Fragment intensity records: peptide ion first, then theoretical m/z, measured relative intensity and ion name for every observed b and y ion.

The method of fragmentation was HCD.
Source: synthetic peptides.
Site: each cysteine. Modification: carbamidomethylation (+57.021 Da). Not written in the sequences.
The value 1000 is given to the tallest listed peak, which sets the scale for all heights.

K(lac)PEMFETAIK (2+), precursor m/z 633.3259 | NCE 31
147.11 / 1000 "y1"
260.20 / 387 "y2"
298.18 / 500 "b2"
331.23 / 119 "y3"
353.17 / 21 "b5++"
417.69 / 29 "b6++"
420.22 / 19 "y7++"
427.22 / 455 "b3"
432.28 / 295 "y4"
484.74 / 5 "y8++"
503.73 / 13 "b8++"
533.27 / 764 "y9++"
558.26 / 148 "b4"
561.32 / 217 "y5"
705.33 / 84 "b5"
708.39 / 379 "y6"
834.37 / 112 "b6"
839.43 / 438 "y7"
935.42 / 148 "b7"
968.48 / 626 "y8"
1006.46 / 115 "b8"
1065.53 / 995 "y9"
1119.54 / 16 "b9"

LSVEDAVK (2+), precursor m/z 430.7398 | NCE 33
147.11 / 633 "y1"
201.12 / 1000 "b2"
246.18 / 40 "y2"
317.22 / 71 "y3"
432.25 / 605 "y4"
561.29 / 51 "y5"
747.39 / 215 "y7"

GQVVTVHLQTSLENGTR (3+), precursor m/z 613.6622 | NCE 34
175.12 / 148 "y1"
186.09 / 1000 "b2"
285.16 / 193 "b3"
333.19 / 41 "y3"
361.20 / 33 "b7++"
384.22 / 15 "b4"
447.23 / 186 "y4"
576.27 / 168 "y5"
628.32 / 535 "y11++"
632.36 / 15 "b12++"
677.86 / 117 "y12++"
689.36 / 95 "y6"
728.38 / 240 "y13++"
776.39 / 228 "y7"
777.92 / 390 "y14++"
827.45 / 319 "y15++"
877.44 / 395 "y8"
1005.50 / 670 "y9"
1118.58 / 625 "y10"
1255.64 / 298 "y11"
1354.71 / 40 "y12"
1455.76 / 41 "y13"

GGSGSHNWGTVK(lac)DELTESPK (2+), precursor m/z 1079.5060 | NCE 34
147.11 / 212 "y1"
244.17 / 1000 "y2"
331.20 / 559 "y3"
460.24 / 129 "y4"
483.19 / 441 "b6"
561.29 / 312 "y5"
597.24 / 469 "b7"
674.37 / 166 "y6"
678.30 / 42 "b13++"
783.32 / 378 "b8"
803.41 / 217 "y7"
840.34 / 111 "b9"
906.94 / 107 "y15++"
918.44 / 287 "y8"
941.39 / 99 "b10"
1040.45 / 273 "b11"
1118.56 / 268 "y9"
1217.63 / 121 "y10"
1240.57 / 114 "b12"
1318.67 / 153 "y11"
1355.60 / 117 "b13"
1375.70 / 462 "y12"
1484.64 / 112 "b14"
1561.77 / 271 "y13"
1597.72 / 62 "b15"
1675.82 / 174 "y14"
1827.81 / 38 "b17"

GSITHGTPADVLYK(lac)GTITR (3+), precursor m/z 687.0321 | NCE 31
145.06 / 14 "b2"
175.12 / 690 "y1"
258.14 / 162 "b3"
276.17 / 229 "y2"
359.19 / 41 "b4"
374.22 / 165 "y6++"
376.19 / 11 "b8++"
389.25 / 88 "y3"
455.75 / 114 "y7++"
469.22 / 252 "b10++"
490.30 / 89 "y4"
496.25 / 51 "b5"
512.30 / 31 "y8++"
518.76 / 23 "b11++"
547.32 / 1000 "y5"
553.27 / 95 "b6"
654.32 / 212 "b7"
703.39 / 26 "y12++"
747.44 / 215 "y6"
751.37 / 8 "b8"
822.41 / 76 "b9"
910.50 / 591 "y7"
937.44 / 447 "b10"
1023.58 / 128 "y8"
1036.51 / 352 "b11"
1149.59 / 199 "b12"
1312.65 / 55 "b13"

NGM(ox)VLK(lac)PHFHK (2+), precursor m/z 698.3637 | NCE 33
147.11 / 82 "y1"
172.07 / 55 "b2"
284.17 / 117 "y2"
319.11 / 542 "b3"
418.18 / 141 "b4"
431.24 / 147 "y3"
531.26 / 43 "b5"
568.30 / 122 "y4"
612.83 / 25 "y9++"
665.35 / 1000 "y5"
731.38 / 27 "b6"
865.47 / 303 "y6"
978.55 / 349 "y7"
1077.62 / 205 "y8"